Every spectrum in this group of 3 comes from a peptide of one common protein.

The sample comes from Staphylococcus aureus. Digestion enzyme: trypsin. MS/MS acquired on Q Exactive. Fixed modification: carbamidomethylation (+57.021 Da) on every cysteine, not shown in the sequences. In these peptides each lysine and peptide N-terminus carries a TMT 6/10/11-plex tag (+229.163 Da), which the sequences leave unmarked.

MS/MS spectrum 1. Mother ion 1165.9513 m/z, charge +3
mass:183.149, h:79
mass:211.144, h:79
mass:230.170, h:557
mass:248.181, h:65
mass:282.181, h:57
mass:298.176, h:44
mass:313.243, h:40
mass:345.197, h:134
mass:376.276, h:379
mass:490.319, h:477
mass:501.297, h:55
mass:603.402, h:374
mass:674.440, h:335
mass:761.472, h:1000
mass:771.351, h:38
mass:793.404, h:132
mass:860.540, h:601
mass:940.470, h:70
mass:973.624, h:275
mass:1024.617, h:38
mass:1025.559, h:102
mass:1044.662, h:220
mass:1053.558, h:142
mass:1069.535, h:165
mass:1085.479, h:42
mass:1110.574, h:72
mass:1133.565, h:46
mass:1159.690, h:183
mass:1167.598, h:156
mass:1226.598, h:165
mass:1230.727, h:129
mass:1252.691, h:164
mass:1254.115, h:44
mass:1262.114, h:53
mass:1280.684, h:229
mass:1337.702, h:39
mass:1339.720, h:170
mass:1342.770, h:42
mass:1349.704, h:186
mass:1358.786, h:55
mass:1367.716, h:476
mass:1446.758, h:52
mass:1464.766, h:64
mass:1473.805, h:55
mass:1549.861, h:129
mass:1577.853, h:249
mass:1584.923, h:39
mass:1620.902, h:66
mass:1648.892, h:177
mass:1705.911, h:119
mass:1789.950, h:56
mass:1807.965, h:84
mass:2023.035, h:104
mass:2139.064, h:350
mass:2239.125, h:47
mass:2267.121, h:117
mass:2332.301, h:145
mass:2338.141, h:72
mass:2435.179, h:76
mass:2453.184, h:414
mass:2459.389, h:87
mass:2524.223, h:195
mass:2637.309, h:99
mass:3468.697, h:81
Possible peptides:
* DRYEFIGGLSPLAGTTDDQADALVSALNK (almost certain)
Ions assigned:
183.149	int. PL-CO
211.144	int. PL
230.170	whole tag
282.181	int. PLA
298.176	int. LSP
345.197	b(1)
376.276	y(1)
490.319	y(2)
501.297	b(2)
603.402	y(3)
674.440	y(4)
761.472	y(5)
793.404	b(4)
860.540	y(6)
940.470	b(5)
973.624	y(7)
1025.559	a(6)
1044.662	y(8)
1053.558	b(6)
1069.535	b(18)++
1110.574	b(7)
1133.565	b(19)++
1159.690	y(9)
1167.598	b(8)
1226.598	b(21)++
1230.727	y(10)
1252.691	a(9)
1262.114	b(22)++
1280.684	b(9)
1339.720	a(10)
1349.704	b(10)-H2O
1358.786	y(11)
1367.716	b(10)
1446.758	b(11)-H2O
1464.766	b(11)
1473.805	y(12)
1549.861	a(12)
1577.853	b(12)
1620.902	a(13)
1648.892	b(13)
1705.911	b(14)
2023.035	b(17)

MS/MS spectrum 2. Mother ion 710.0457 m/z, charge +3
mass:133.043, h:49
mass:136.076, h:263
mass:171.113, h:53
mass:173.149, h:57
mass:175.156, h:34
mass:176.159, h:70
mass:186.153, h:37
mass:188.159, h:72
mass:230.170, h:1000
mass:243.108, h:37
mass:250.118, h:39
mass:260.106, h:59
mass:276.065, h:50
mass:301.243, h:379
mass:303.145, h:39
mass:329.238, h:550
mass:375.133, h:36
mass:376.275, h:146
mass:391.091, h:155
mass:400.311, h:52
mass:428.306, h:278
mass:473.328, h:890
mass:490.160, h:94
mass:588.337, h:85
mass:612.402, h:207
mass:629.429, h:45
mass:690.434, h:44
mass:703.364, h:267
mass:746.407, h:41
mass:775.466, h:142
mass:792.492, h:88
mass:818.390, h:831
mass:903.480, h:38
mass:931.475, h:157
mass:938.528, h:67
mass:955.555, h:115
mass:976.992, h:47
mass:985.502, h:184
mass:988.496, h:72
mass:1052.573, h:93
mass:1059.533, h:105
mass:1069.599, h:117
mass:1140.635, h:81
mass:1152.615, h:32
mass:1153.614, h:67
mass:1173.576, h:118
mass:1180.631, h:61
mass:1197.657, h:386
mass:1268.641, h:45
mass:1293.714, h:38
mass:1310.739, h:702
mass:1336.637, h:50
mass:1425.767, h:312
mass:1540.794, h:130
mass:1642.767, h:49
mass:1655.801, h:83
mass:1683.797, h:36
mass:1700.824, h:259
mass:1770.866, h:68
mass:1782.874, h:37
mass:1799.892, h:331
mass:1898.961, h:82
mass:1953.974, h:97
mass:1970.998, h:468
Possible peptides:
* VVCDDIGANYYRPK (almost certain)
Ions assigned:
133.043	imm C(cam)
136.076	imm Y
171.113	int. IG
230.170	whole tag
243.108	int. GAN
260.106	int. VC
276.065	int. CD
301.243	a(1)
329.238	b(1)
375.133	int. VCD
376.275	y(1)
391.091	int. CDD
400.311	a(2)
428.306	b(2)
473.328	y(2)
490.160	int. VCDD
588.337	b(3)
612.402	y(3)-NH3
629.429	y(3)
703.364	b(4)
775.466	y(4)-NH3
792.492	y(4)
818.390	b(5)
903.480	a(6)
931.475	b(6)
938.528	y(5)-NH3
955.555	y(5)
988.496	b(7)
1052.573	y(6)-NH3
1059.533	b(8)
1069.599	y(6)
1140.635	y(7)
1173.576	b(9)
1180.631	y(8)-NH3
1197.657	y(8)
1293.714	y(9)-NH3
1310.739	y(9)
1336.637	b(10)
1425.767	y(10)
1540.794	y(11)
1655.801	b(12)
1683.797	y(12)-NH3
1700.824	y(12)
1782.874	y(13)-NH3
1799.892	y(13)

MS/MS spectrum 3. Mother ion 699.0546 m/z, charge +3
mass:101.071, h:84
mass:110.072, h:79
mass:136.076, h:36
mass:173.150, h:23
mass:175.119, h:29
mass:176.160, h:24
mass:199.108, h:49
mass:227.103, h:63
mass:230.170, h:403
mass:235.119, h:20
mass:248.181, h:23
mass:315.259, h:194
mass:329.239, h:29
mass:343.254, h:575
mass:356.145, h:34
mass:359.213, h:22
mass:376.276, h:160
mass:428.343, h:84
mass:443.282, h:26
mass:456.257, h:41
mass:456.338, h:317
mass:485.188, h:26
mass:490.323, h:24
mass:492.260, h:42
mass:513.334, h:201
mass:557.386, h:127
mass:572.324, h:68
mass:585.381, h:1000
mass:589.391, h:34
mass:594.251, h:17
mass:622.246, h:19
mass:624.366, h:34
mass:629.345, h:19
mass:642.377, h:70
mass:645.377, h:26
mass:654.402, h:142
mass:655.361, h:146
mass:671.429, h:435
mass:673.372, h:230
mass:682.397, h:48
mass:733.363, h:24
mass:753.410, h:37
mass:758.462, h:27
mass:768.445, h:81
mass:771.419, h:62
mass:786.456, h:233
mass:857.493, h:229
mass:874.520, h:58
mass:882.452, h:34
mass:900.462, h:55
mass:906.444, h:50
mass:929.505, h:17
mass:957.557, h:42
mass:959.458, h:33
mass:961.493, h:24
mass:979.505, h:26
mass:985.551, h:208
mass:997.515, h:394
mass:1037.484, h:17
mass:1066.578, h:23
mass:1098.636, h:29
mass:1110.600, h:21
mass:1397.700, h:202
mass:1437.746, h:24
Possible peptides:
* VNETLAQIPEEEHK (almost certain)
Ions assigned:
101.071	imm Q
110.072	imm H
230.170	whole tag
329.239	b(1)
356.145	int. PEE
376.276	y(1)
443.282	b(2)
485.188	int. PEEE
513.334	y(2)
572.324	b(3)
622.246	int. PEEEH
624.366	y(3)-H2O
642.377	y(3)
645.377	a(4)
673.372	b(4)
753.410	y(4)-H2O
758.462	a(5)
768.445	b(5)-H2O
771.419	y(4)
786.456	b(5)
857.493	b(6)
882.452	y(5)-H2O
900.462	y(5)
957.557	a(7)
979.505	y(6)-H2O
985.551	b(7)
997.515	y(6)
1098.636	b(8)
1110.600	y(7)

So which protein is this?
Coproporphyrin III ferrochelatase (cpfC, P64124).

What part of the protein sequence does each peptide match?
DRYEFIGGLSPLAGTTDDQADALVSALNK (44-72), VNETLAQIPEEEHK (159-172), VVCDDIGANYYRPK (274-287).

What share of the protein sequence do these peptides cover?
Residue count: 57 covered of 307 total (19%).